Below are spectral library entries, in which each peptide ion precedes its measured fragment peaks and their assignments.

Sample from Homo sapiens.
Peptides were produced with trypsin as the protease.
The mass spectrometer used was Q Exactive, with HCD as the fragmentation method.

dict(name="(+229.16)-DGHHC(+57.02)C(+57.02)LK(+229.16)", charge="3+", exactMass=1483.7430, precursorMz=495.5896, productMz=np.array([110.0718, 133.0433, 140.3506, 155.0925, 171.2362, 173.1499, 175.1190, 176.1600, 178.0645, 186.1190, 188.1601, 230.1709, 256.1452, 270.1462, 273.2134, 298.0961, 316.6792, 321.0698, 324.6747, 338.6722, 345.1997, 347.1854, 358.2296, 374.2236, 376.2771, 402.2208, 406.3185, 420.2335, 453.1979, 473.3291, 473.7446, 484.7044, 489.3608, 511.2830, 516.2996, 539.2784, 555.5161, 631.3980, 632.3593, 649.3947, 676.3380, 698.0210, 725.5555, 809.4213, 830.5015, 831.4769, 832.4865, 833.4740, 835.4913, 836.4716, 1200.3308, 1398.7101]), ab=np.array([100, 7, 2, 8, 2, 2, 2, 2, 3, 2, 3, 31, 7, 2, 2, 3, 2, 2, 8, 7, 15, 2, 3, 2, 24, 15, 2, 2, 2, 10, 4, 2, 19, 38, 4, 50, 2, 4, 3, 19, 3, 2, 3, 22, 3, 8, 8, 10, 4, 3, 2, 2]), assignment=["Imm-H", "Imm-C(cam)", "", "", "", "", "", "", "", "", "", "whole tag", "", "b3^2", "", "int. HC(+57.02)", "", "int. C(+57.02)C(+57.02)", "", "b4^2", "b1", "", "", "a2", "y1", "b2", "", "", "", "", "y5^2", "", "y2", "a3", "", "b3", "", "", "y3-NH3", "y3", "b4", "", "", "y4", "", "", "", "", "", "", "", ""])
Conf.: 99%

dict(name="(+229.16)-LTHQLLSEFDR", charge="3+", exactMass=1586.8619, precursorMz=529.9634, productMz=np.array([101.0715, 102.0556, 110.0718, 111.0559, 112.0874, 116.0708, 120.0813, 136.0762, 143.1182, 158.0934, 159.0917, 167.0937, 175.1195, 188.1597, 189.0872, 196.1446, 197.1288, 201.1238, 214.1546, 217.0824, 230.1708, 239.1151, 246.1575, 248.1813, 273.1196, 277.1875, 291.1869, 299.6984, 315.2607, 341.2150, 343.2553, 355.2142, 358.2295, 367.2303, 376.2765, 389.2456, 400.2750, 416.3078, 420.1890, 426.2918, 437.2159, 444.3032, 447.3118, 458.2846, 501.3236, 516.3124, 539.3422, 553.3661, 563.3480, 566.2559, 579.3258, 581.3624, 591.8298, 614.4058, 632.3423, 642.3979, 643.4049, 653.2892, 725.4058, 766.3766, 802.4453, 879.4634, 990.4816, 1007.5143]), ab=np.array([58, 15, 100, 4, 8, 8, 57, 15, 6, 12, 23, 3, 76, 4, 6, 6, 8, 6, 7, 8, 66, 7, 11, 20, 14, 24, 12, 45, 13, 14, 28, 50, 4, 11, 47, 17, 13, 6, 8, 12, 13, 58, 7, 12, 11, 7, 14, 16, 7, 6, 5, 57, 9, 7, 7, 6, 6, 44, 6, 39, 7, 22, 7, 6]), assignment=["Imm-Q", "Imm-E", "Imm-H", "", "Imm-R-NH3", "", "Imm-F", "", "", "y1-NH3", "", "", "y1", "", "int. SE-CO", "", "", "int. LS", "", "int. SE", "whole tag", "int. TH", "", "", "y2-NH3", "", "b3^2", "", "a1", "", "b1", "b4^2", "", "", "", "", "", "a2", "y3-NH3", "b2-H2O", "y3", "b2", "", "", "", "", "", "a3", "b3-H2O", "y4", "", "b3", "", "", "", "", "", "y5", "", "y6", "", "y7", "", "y8"])
Conf.: 99%

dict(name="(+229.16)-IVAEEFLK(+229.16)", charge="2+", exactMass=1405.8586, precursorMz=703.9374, productMz=np.array([101.0716, 102.0555, 110.0718, 120.0813, 136.0761, 159.0918, 175.1195, 183.1494, 188.1604, 199.1812, 201.1238, 216.0983, 230.1708, 248.1810, 255.1457, 315.2599, 317.2038, 343.2551, 352.1873, 376.2768, 416.2133, 433.2983, 442.3233, 452.2708, 477.3254, 480.2667, 489.3615, 513.3612, 515.3115, 521.7547, 543.7900, 544.3289, 548.3603, 561.3566, 586.3383, 587.3321, 590.4102, 598.2849, 600.3218, 600.8329, 634.3408, 636.4332, 642.4078, 644.3455, 676.3842, 699.4257, 721.3727, 757.4327, 770.4224, 771.4457, 789.4699, 816.5065, 849.4334, 902.5565, 918.5144, 965.5576, 985.5490, 991.5358, 1064.6219, 1077.5452, 1190.6196, 1248.7487, 1249.7413, 1250.7446]), ab=np.array([11, 11, 44, 31, 26, 8, 8, 9, 6, 5, 6, 6, 100, 10, 6, 16, 9, 25, 6, 60, 8, 31, 14, 6, 14, 35, 12, 7, 5, 6, 21, 8, 7, 23, 12, 6, 7, 10, 6, 6, 20, 7, 9, 5, 38, 10, 14, 9, 6, 14, 20, 10, 24, 8, 8, 10, 6, 6, 11, 42, 6, 6, 11, 11]), assignment=["", "Imm-E", "", "Imm-F", "", "", "", "", "", "", "", "", "whole tag", "", "", "a1", "", "b1", "", "y1", "", "", "b2", "", "", "", "y2", "b3", "", "", "", "", "", "", "", "", "", "", "", "", "", "y3", "b4", "", "", "", "", "", "", "b5", "", "", "", "", "b6", "y6", "", "", "y7", "", "", "", "", ""])
Conf.: 99%

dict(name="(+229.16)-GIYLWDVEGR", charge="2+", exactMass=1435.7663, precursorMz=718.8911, productMz=np.array([101.0716, 102.0555, 110.0719, 112.0873, 116.0714, 120.0813, 136.0761, 158.0930, 159.0918, 175.1195, 188.1604, 201.1242, 230.1710, 232.1411, 248.1817, 253.0939, 273.2130, 287.1929, 301.2086, 305.1617, 345.1974, 372.2820, 376.2769, 400.2769, 430.2865, 445.2618, 458.2837, 460.2523, 467.2499, 476.2593, 487.3110, 489.3627, 490.3199, 491.3056, 550.2988, 555.3402, 557.3531, 558.3463, 563.3409, 586.3392, 600.3974, 604.3646, 638.3522, 644.3276, 671.4315, 672.4247, 676.4266, 687.4256, 715.3950, 732.4236, 737.4293, 767.4177, 799.4881, 885.5305, 951.5063, 969.5115, 977.5342, 1014.5685, 1035.5547, 1037.5162, 1277.7032, 1278.6866, 1279.6710, 1280.6731]), ab=np.array([10, 12, 73, 8, 7, 63, 23, 14, 13, 41, 10, 11, 100, 27, 13, 8, 11, 17, 16, 9, 19, 15, 48, 23, 8, 11, 37, 36, 14, 6, 13, 8, 12, 10, 16, 8, 8, 21, 23, 7, 11, 20, 10, 11, 11, 7, 25, 20, 9, 10, 7, 18, 8, 12, 15, 9, 30, 8, 9, 9, 11, 22, 27, 28]), assignment=["", "Imm-E", "", "Imm-R-NH3", "", "", "Imm-Y", "y1-NH3", "Imm-W", "y1", "", "", "whole tag", "y2", "", "", "", "b1", "", "", "", "a2", "", "b2", "", "", "", "y4", "", "", "", "", "", "", "", "", "", "", "b3", "", "", "", "", "", "", "", "b4", "", "", "", "", "", "", "", "", "", "b6", "", "", "y8", "", "", "", ""])
Conf.: 99%

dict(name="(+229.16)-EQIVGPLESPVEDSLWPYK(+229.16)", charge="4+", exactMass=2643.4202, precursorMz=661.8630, productMz=np.array([102.0554, 110.0717, 120.0812, 132.0812, 136.0759, 155.0819, 159.0919, 169.1338, 170.0603, 183.1497, 195.1130, 197.1288, 211.1446, 229.1550, 230.1723, 233.1286, 294.1809, 301.2080, 308.1968, 318.6997, 326.1721, 340.1869, 359.2118, 376.2766, 378.7256, 393.2484, 400.2764, 441.2003, 452.7355, 453.1966, 464.2877, 473.3325, 487.2718, 510.2213, 523.3465, 528.2337, 536.3426, 539.3408, 566.2811, 572.3600, 587.3688, 600.3570, 610.3770, 635.3804, 636.3926, 671.4258, 699.4248, 722.3563, 723.4440, 756.4463, 761.4389, 771.4808, 820.5156, 821.3944, 822.4693, 852.4684, 904.4587, 922.4712, 938.5793, 965.5702, 966.5737, 1095.6301, 1164.6285, 1182.6632]), ab=np.array([11, 11, 19, 11, 17, 8, 76, 15, 6, 19, 5, 11, 7, 42, 24, 5, 6, 4, 6, 15, 10, 5, 8, 61, 4, 7, 18, 11, 4, 6, 11, 8, 33, 5, 7, 6, 4, 33, 5, 13, 4, 48, 14, 4, 100, 4, 39, 17, 5, 48, 7, 6, 16, 5, 13, 18, 10, 11, 5, 12, 15, 12, 9, 12]), assignment=["Imm-E", "", "", "", "Imm-Y", "int. GP", "Imm-W", "int. PV-CO", "", "int. PL-CO", "", "int. PV", "int. PL", "", "whole tag", "", "", "", "", "y3^2", "int. PVE", "int. PLE", "b1", "y1", "", "", "", "int. PVED", "", "", "", "", "b2", "", "", "int. PVEDS", "", "y2", "", "a3", "", "b3", "", "", "y3", "a4", "b4", "", "", "b5", "", "", "", "", "y4", "", "", "", "", "", "", "b8", "", "b9"])
Conf.: 99%